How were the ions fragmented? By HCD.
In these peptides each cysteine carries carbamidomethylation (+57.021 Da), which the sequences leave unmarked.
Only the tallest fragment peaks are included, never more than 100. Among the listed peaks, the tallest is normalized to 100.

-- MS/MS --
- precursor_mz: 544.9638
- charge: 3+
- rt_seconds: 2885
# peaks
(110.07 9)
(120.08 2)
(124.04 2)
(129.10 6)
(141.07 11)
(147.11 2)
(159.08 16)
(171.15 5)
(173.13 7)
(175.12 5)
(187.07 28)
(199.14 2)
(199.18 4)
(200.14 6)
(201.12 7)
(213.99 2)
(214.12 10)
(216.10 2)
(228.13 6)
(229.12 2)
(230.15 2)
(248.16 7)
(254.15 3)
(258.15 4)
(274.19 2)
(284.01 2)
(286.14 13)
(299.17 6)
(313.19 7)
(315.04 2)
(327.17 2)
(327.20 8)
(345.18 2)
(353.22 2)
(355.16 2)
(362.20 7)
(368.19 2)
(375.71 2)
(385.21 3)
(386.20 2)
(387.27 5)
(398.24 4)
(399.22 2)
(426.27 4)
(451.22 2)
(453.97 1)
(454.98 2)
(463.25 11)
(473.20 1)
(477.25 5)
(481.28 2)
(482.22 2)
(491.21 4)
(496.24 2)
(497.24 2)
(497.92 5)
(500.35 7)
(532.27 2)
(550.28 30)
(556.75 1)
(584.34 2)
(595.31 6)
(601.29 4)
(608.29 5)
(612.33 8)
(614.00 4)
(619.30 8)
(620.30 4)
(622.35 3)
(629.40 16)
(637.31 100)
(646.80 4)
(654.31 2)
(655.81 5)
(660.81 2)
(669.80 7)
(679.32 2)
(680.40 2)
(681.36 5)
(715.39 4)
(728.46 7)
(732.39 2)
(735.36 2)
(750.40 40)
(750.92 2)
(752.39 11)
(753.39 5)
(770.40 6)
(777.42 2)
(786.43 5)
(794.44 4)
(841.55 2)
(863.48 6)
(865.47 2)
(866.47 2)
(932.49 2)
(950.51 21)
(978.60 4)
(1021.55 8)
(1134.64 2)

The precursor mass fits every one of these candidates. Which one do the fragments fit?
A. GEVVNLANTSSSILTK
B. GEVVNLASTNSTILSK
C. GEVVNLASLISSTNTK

C, that is, GEVVNLASLISSTNTK. The b and y ions that match come to 9 for A, 10 for B and 17 for C.

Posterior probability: 0.99
Annotation:
y1-H2O	129.10
y1	147.11
a2	159.08
internal VV-CO	171.15
internal SL-CO	173.13
b2	187.07
internal VV	199.14
internal NL-CO	200.14
internal SL	201.12
internal VN	214.12
internal TN	216.10
internal NL	228.13
internal EV	229.12
y2-H2O	230.15
y2	248.16
a3	258.15
b3	286.14
internal NLA	299.17
internal VVN	313.19
internal VNL	327.20
y3-NH3	345.18
y3	362.20
y7++	375.71
b4	385.21
internal NLAS	386.20
internal VNLA	398.24
internal VVNL	426.27
y4	463.25
b5-NH3	482.22
y5-H2O	532.27
y5	550.28
a6	584.34
b6-NH3	595.31
b6	612.33
y6-H2O	619.30
y6	637.31
y14-NH3++	715.39
y7-H2O	732.39
y7	750.40
b8-H2O	752.39
b8	770.40
y8	863.48
b9-H2O	865.47
y9	950.51
y10	1021.55
y11	1134.64